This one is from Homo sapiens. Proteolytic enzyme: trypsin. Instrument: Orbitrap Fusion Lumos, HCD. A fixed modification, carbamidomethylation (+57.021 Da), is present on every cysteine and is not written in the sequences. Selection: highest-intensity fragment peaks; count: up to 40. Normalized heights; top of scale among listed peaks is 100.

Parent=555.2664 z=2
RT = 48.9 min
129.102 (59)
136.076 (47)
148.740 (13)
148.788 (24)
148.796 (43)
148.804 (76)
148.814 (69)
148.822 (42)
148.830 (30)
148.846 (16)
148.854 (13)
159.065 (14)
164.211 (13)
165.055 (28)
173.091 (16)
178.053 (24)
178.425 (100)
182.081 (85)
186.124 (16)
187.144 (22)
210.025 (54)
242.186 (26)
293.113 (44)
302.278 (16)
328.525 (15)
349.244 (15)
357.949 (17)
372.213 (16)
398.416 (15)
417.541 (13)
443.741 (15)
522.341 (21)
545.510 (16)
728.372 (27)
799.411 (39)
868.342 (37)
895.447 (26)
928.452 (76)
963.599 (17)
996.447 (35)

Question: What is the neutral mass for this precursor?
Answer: It is 1108.518 Da, since (m/z − 1.00728) × 2 gives that value.

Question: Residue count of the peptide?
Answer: Residues: 10.

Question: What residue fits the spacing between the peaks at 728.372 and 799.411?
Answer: Spacing 71.039 -> alanine (A), residue mass 71.037.

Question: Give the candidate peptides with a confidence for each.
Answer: IKWGDAGAEY
Certainty: 99%

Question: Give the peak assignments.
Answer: 182.081 (y1), 928.452 (b9), 136.076 (imm. Y), 293.113 (y2-H2O), 799.411 (b8), 868.342 (y8), 996.447 (y9), 728.372 (b7), 242.186 (b2)

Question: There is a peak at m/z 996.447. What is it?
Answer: The peak at m/z 996.447 belongs to y9, i.e. the last 9 residues (KWGDAGAEY), charge 1+.

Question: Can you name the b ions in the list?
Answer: b2, b7, b8 and b9.

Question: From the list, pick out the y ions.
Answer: y1, y8 and y9.

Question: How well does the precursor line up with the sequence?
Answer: Compared with the calculated m/z (555.2667), the error amounts to -0.6 ppm.